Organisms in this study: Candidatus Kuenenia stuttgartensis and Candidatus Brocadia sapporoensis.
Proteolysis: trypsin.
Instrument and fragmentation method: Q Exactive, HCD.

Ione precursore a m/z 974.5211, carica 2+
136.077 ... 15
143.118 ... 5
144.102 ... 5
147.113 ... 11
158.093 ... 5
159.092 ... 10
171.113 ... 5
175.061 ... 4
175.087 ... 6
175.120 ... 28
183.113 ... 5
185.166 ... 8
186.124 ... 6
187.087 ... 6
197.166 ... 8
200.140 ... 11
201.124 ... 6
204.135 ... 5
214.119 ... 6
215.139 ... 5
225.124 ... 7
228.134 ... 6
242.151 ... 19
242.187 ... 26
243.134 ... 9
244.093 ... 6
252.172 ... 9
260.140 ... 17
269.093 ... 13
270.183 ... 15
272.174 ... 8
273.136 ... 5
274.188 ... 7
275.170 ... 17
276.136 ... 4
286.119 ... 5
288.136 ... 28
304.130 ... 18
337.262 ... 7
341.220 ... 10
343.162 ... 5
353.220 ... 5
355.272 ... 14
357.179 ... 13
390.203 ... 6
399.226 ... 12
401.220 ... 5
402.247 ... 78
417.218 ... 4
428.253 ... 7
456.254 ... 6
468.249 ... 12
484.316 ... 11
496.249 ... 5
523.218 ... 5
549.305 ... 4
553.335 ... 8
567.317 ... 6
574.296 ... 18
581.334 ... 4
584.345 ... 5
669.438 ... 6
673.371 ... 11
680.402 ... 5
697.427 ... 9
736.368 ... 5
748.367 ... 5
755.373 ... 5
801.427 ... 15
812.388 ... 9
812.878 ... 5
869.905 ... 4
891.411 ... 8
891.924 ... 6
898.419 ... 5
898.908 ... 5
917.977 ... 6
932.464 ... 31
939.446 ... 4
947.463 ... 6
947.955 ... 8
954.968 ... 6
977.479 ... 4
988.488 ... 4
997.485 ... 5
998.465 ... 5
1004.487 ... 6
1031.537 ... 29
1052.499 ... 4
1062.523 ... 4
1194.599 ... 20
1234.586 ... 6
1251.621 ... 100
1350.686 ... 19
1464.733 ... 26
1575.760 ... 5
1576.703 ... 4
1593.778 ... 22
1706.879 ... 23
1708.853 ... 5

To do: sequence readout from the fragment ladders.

Neutral precursor mass: 1947.028 Da, from m/z 974.5211 at charge 2+.

y series (read from the C-terminus; start 19.018, water plus a proton):
y1 175.120: +156.102 = R
y? 402.247: +227.127 = a gap that fits A + R, or L/I + N, or Q + V (order open)
y? 574.296: +172.049 = a gap that fits D + G (order open)
y? 673.371: +99.075 = V
y? 801.427: +128.056 = Q
y? 932.464: +131.037 = M
y? 1031.537: +99.073 = V
y? 1194.599: +163.062 = Y
y? 1251.621: +57.022 = G
y? 1350.686: +99.065 = V
y? 1464.733: +114.047 = N
y? 1593.778: +129.045 = E
Intact peptide (MH+) less the final y ion: 354.26 = a gap, not read here

Here is the b series, read from the N-terminus and starting from a proton (1.007):
b2 242.187: +241.180 = a gap that fits K + L/I (order open)
b3 355.272: +113.085 = L/I
b4 484.316: +129.044 = E
b6 697.427: +213.111 = a gap that fits G + R, or N + V (order open)

Reading, N- to C-terminus: (241.180 Da)LENVGYVMQV(172.049 Da)(227.127 Da)R (unresolved stretches are given as masses). Read L as L or I.

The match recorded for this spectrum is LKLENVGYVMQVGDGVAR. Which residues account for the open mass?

LK weighs 241.179, for the gap of 241.180.
GD weighs 172.048, for the gap of 172.049.
GVA weighs 227.127, for the gap of 227.127.
Whole peptide: calculated 1947.025 Da, measured 1947.028.

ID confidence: 99%
Assigned peaks: 175.120 is y1, 402.247 is y4, 574.296 is y6, 673.371 is y7, 801.427 is y8, 932.464 is y9, 1031.537 is y10, 1194.599 is y11, 1251.621 is y12, 1350.686 is y13, 1464.733 is y14, 1593.778 is y15, 917.977 is y17²⁺, 242.187 is b2, 355.272 is b3, 484.316 is b4, 697.427 is b6, 158.093 is y1-NH3, 1234.586 is y12-NH3, 1575.760 is y15-H2O, 337.262 is b3-H2O, 581.334 is b5-NH3, 680.402 is b6-NH3, 143.118 is int(VA-CO), 171.113 is int(VA), 186.124 is int(NV-CO), 200.140 is int(QV-CO), 214.119 is int(NV), 215.139 is int(LE-CO), 225.124 is int(LE-H2O), 228.134 is int(QV), 243.134 is int(LE), 244.093 is int(EN), 343.162 is int(ENV), 357.179 is int(LEN), 136.077 is Y immonium